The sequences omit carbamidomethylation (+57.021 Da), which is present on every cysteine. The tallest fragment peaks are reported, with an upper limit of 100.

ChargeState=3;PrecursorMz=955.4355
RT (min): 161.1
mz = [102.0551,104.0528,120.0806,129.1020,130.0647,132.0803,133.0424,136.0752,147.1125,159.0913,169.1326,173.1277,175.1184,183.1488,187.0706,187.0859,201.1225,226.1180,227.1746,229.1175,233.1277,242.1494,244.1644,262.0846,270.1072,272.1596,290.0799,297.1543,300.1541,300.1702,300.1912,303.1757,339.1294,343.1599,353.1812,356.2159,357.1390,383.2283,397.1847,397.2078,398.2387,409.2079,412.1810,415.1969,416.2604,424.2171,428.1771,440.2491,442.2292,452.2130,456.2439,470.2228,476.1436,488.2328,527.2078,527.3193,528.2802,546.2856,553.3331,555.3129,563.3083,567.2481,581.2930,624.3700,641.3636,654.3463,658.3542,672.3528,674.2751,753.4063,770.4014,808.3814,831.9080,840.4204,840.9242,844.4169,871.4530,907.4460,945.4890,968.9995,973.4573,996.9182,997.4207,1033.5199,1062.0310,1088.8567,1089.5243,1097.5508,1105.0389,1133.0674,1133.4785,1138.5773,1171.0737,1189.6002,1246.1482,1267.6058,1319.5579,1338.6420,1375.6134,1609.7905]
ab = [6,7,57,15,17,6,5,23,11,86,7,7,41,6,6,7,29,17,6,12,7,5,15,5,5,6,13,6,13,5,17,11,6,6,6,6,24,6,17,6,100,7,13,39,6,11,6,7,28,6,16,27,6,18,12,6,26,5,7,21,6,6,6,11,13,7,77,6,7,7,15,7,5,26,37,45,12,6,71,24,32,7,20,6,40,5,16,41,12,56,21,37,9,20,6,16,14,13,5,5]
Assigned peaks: a1 = 102.0551; imm. F = 120.0806; y1-18 = 129.1020; imm. C(cam) = 133.0424; imm. Y = 136.0752; y1 = 147.1125; imm. W = 159.0913; a2 = 201.1225; b2 = 229.1175; y2 = 244.1644; int PQA = 297.1543; int LLE = 356.2159; b3-18 = 397.1847; y4 = 398.2387; int PQAD = 412.1810; b3 = 415.1969; int CEGE = 476.1436; int PQADD = 527.2078; b4 = 528.2802; y10^2 = 567.2481; b5 = 641.3636; y6 = 658.3542; int PQADDF = 674.2751; b6 = 770.4014; y8 = 844.4169; b7 = 871.4530; y9 = 973.4573; y17^2 = 996.9182; y17^2 13C = 997.4207; y11 = 1319.5579
Proposed sequence: EVWLLETPQADDFWCEGEPYPGPK via the M+1 peak
Assignment confidence: 0.90
Alternative assignments: none
Theoretical neutral mass: 2862.2847 Da | Intensity explained: 43% | Bonds covered: 14 of 23 | Source protein: 2-aminoethanethiol dioxygenase (ADO, Q96SZ5) | Protein positions: 244-267 | Protein's organism: Homo sapiens

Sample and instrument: The sample analysed here came from Homo sapiens. Recorded for this sample: method: strong cation exchange fractionation; extract: strong cation exchange peptide fraction; fraction: SCX fraction 4. The protease used was trypsin. Fragment ions were generated by HCD.